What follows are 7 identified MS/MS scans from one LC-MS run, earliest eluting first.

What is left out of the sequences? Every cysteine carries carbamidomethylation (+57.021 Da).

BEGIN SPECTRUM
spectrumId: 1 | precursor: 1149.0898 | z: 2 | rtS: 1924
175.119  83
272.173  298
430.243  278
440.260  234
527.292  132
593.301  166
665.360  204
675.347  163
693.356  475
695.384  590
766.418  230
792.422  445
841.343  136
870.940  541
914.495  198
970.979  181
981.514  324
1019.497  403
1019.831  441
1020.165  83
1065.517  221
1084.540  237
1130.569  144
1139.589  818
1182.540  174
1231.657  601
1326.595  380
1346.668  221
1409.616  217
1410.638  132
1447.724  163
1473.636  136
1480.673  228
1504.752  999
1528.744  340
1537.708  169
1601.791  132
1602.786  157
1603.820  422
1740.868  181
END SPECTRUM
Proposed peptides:
#1 ELIAEHVGTDHLSQAPASPAPR isolated at M+1 (prob. 0.99)
Calculated monoisotopic mass: 2295.1608 Da | Bond coverage: 14 of 21 | Precursor neutral mass: 2296.165 Da (M+1 peak) | Order taken from the database: E1-I3, A4-E5, H11-L12, S13-Q14, P16-A17, P19-A20
Peak assignments:
mz,ion
175.119,y1 +R
272.173,y2 +P
440.260,y4 +PA
527.292,y5 +S
695.384,y7 +PA
766.418,y8 +A
981.514,y10 +SQ
1231.657,y12 +HL
1346.668,y13 +D
1447.724,y14 +T
1504.752,y15 +G
1603.820,y16 +V
1740.868,y17 +H
870.940,y17 2+
970.979,y19 2+ +AE
693.356,b6
792.422,b7 +V
1065.517,b10 +GTD
1601.791,b15
675.347,b6-H2O
665.360,a6
1139.589,precursor-H2O 2+
1602.786,b15 iso1

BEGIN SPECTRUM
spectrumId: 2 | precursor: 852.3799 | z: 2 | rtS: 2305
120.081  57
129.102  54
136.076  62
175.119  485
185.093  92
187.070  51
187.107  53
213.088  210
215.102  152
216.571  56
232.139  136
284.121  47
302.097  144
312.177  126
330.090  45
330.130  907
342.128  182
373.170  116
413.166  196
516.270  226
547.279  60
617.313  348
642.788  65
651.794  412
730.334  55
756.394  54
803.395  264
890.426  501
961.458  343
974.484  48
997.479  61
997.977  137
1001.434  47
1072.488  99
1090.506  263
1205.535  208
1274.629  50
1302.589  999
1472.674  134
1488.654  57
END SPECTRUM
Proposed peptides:
#1 VDDAPDEASWTGFHR isolated at M+1 (prob. 0.99)
Calculated monoisotopic mass: 1701.7383 Da | Bond coverage: 12 of 14 | Precursor neutral mass: 1702.745 Da (M+1 peak) | Order taken from the database: V1-D2, G12-F13
Peak assignments:
mz,ion
175.119,y1 +R
312.177,y2 +H
516.270,y4 +GF
617.313,y5 +T
803.395,y6 +W
890.426,y7 +S
961.458,y8 +A
1090.506,y9 +E
1205.535,y10 +D
1302.589,y11 +P
651.794,y11 2+
1488.654,y13 +DA
215.102,b2 +VD
330.130,b3 +D
1072.488,y9-H2O
642.788,y11-H2O 2+
187.107,a2
185.093,int. PD-CO
187.070,int. DA
213.088,int. PD
302.097,int. DDA
342.128,int. PDE
413.166,int. APDE
120.081,F immonium

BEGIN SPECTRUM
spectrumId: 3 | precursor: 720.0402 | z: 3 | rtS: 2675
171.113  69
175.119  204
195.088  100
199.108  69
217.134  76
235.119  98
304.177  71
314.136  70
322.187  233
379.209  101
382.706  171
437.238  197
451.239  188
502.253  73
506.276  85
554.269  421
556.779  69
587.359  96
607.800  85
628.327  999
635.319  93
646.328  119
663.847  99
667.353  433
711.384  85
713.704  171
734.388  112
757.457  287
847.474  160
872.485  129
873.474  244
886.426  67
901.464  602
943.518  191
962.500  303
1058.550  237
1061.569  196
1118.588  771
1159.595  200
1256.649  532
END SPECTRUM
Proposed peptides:
#1 GARPGDLPHPTDADGLAELVR isolated at M+1 (prob. 0.99)
Calculated monoisotopic mass: 2156.0974 Da | Bond coverage: 10 of 20 | Precursor neutral mass: 2157.099 Da (M+1 peak) | Order taken from the database: G1-D6, G15-V20
Peak assignments:
mz,ion
175.119,y1 +R
757.457,y7
872.485,y8 +D
943.518,y9 +A
1058.550,y10 +D
1159.595,y11 +T
1256.649,y12 +P
554.269,b6
667.353,b7 +L
382.706,b8 2+ +P
901.464,b9 +H
451.239,b9 2+
607.800,b12 2+ +PTD
873.474,a9
713.704,precursor-H2O 3+
171.113,int. GL
199.108,int. PT
235.119,int. PH
314.136,int. PTD

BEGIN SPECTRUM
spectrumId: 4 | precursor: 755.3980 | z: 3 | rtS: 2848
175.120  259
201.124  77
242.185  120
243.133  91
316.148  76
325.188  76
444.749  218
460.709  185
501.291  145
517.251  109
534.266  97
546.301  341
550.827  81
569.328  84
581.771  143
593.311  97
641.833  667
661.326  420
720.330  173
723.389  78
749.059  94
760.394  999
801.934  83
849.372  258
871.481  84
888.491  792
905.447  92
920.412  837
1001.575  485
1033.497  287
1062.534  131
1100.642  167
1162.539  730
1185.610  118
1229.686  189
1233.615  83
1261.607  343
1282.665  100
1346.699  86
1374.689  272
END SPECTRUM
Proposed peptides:
#1 YRVDADEAIEVLKVDNSAVR isolated at M+2 (prob. 0.99)
Calculated monoisotopic mass: 2261.1652 Da | Bond coverage: 12 of 19 | Precursor neutral mass: 2263.172 Da (M+2 peak) | Order taken from the database: Y1-D4, A5-D6, N16-V19
Peak assignments:
mz,ion
175.120,y1 +R
546.301,y5
661.326,y6 +D
760.394,y7 +V
888.491,y8 +K
444.749,y8 2+
1001.575,y9 +L
501.291,y9 2+
1100.642,y10 +V
550.827,y10 2+
1229.686,y11 +E
534.266,b4
720.330,b6 +AD
849.372,b7 +E
920.412,b8 +A
460.709,b8 2+
1033.497,b9 +I
517.251,b9 2+
1162.539,b10 +E
581.771,b10 2+
1261.607,b11 +V
1374.689,b12 +L
1233.615,a11
1346.699,a12
749.059,precursor-NH3 3+
242.185,int. LK
243.133,int. IE

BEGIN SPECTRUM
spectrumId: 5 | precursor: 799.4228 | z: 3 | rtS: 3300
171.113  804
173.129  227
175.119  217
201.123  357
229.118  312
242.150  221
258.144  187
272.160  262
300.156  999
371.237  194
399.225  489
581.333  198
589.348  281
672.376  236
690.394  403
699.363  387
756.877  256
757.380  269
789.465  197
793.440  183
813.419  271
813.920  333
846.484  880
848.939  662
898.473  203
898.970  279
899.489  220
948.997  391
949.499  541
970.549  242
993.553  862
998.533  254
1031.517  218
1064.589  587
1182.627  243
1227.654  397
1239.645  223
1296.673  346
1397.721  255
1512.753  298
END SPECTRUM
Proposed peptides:
#1 GLEVVTVALDTGGPDAARPWIEK isolated at M+2 (prob. 0.90)
Calculated monoisotopic mass: 2393.2591 Da | Bond coverage: 14 of 22 | Precursor neutral mass: 2395.247 Da (M+2 peak) | Order taken from the database: G1-L2, P14-D15, A16-R18, P19-K23
Peak assignments:
mz,ion
672.376,y5
970.549,y8 +AAR
1182.627,y10 +PD
1239.645,y11 +G
1296.673,y12 +G
1397.721,y13 +T
699.363,y13 2+
1512.753,y14 +D
756.877,y14 2+
813.419,y15 2+ +L
848.939,y16 2+ +A
898.473,y17 2+ +V
948.997,y18 2+ +T
998.533,y19 2+ +V
171.113,b2 +GL
300.156,b3 +E
399.225,b4 +V
258.144,y2-H2O
581.333,b6-H2O
272.160,a3
173.129,int. VT-CO
201.123,int. VT
229.118,int. EV
757.380,y14 2+ iso1
813.920,y15 2+ iso1
898.970,y17 2+ iso1
949.499,y18 2+ iso1

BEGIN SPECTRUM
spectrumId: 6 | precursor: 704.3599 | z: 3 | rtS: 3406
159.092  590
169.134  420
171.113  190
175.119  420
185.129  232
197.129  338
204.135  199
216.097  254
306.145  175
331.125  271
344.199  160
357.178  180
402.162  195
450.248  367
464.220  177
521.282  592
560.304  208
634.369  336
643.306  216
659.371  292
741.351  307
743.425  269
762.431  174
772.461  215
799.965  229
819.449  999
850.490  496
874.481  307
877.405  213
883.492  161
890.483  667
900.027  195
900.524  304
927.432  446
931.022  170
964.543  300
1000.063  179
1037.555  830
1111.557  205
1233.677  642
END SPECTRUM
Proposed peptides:
#1 SQDAVAAYAPVFAGQLAFQR isolated at M+1 (prob. 0.99)
Calculated monoisotopic mass: 2109.0643 Da | Bond coverage: 13 of 19 | Precursor neutral mass: 2110.058 Da (M+1 peak) | Order taken from the database: S1-Q2, V5-A7, Y8-A9, P10-V11, F18-Q19
Peak assignments:
mz,ion
175.119,y1 +R
450.248,y3 +FQ
521.282,y4 +A
634.369,y5 +L
762.431,y6 +Q
819.449,y7 +G
890.483,y8 +A
1037.555,y9 +F
1233.677,y11 +PV
216.097,b2 +SQ
331.125,b3 +D
402.162,b4 +A
643.306,b7 +VAA
877.405,b9 +YA
560.304,y10-NH3 2+
169.134,int. PV-CO
171.113,int. AV
185.129,int. LA
197.129,int. PV
306.145,int. AAY
344.199,int. PVF
357.178,int. DAVA

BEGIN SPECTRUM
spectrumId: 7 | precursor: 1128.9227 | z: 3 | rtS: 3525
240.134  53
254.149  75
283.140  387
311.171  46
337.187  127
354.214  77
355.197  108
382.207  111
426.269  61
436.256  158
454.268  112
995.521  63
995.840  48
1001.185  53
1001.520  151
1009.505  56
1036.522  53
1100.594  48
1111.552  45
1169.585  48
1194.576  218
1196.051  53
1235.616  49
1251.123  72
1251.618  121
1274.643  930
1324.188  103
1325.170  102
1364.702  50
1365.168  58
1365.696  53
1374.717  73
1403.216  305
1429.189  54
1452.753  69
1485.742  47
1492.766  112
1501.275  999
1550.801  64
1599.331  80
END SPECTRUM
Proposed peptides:
#1 NAPVPVGTVPIYEALEQVGGRPEALTWEAYR isolated at M+2 (prob. 0.90)
Calculated monoisotopic mass: 3381.7357 Da | Bond coverage: 11 of 30 | Precursor neutral mass: 3383.746 Da (M+2 peak) | Order taken from the database: N1-A2, P10-I11, Y12-R21, P22-E23, A24-R31
Peak assignments:
mz,ion
1009.505,y8
1235.616,y10 +PE
1169.585,y20 2+
1274.643,y22 2+ +PI
1324.188,y23 2+ +V
1374.717,y24 2+ +T
1403.216,y25 2+ +G
1452.753,y26 2+ +V
1501.275,y27 2+ +P
1550.801,y28 2+ +V
1599.331,y29 2+ +P
283.140,b3 +NAP
382.207,b4 +V
1365.696,y24-H2O 2+
1492.766,y27-NH3 2+
354.214,a4
254.149,int. PVG
355.197,int. PVGT
454.268,int. PVGTV

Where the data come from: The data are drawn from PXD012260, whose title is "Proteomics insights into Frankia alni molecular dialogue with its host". Biological source: Frankia alni ACN14a. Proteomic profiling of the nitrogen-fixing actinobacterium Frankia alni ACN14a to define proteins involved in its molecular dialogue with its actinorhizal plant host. Recorded for this sample: strain: ACN14a. Protease: trypsin. Spectra were acquired on Q Exactive.